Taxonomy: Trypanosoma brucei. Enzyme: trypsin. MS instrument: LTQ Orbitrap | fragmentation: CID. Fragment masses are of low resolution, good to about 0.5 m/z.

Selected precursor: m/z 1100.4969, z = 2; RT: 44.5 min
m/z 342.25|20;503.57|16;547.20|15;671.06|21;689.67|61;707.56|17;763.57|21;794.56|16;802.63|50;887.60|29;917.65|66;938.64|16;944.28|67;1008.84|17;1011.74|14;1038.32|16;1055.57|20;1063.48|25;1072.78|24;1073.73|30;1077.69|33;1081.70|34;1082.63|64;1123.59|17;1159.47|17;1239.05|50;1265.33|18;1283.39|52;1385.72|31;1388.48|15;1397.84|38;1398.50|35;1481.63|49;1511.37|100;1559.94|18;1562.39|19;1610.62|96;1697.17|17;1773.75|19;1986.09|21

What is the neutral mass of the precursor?
Subtract 1.00728 from the m/z and multiply the result by 2: 2198.979 Da.

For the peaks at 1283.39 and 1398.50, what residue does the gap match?
Taking the difference yields 115.11, in agreement with aspartate (D), residue mass 115.03.

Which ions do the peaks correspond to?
{"y15": 1610.62, "y17^2+": 944.28, "y9": 917.65, "y7": 689.67, "b11": 1283.39, "y8": 802.63, "y14": 1481.63, "b12": 1398.50, "y11": 1073.73, "y16^2+": 887.60, "y11-18": 1055.57, "y16": 1773.75, "y18^2+": 1008.84}

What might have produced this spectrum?
ALELYEC(cam)M(ox)TGVDLGEGEAAR
Certainty: firm, 99%

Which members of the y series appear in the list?
y7, y8, y9, y11, y14, y15, y16, y17 and y18.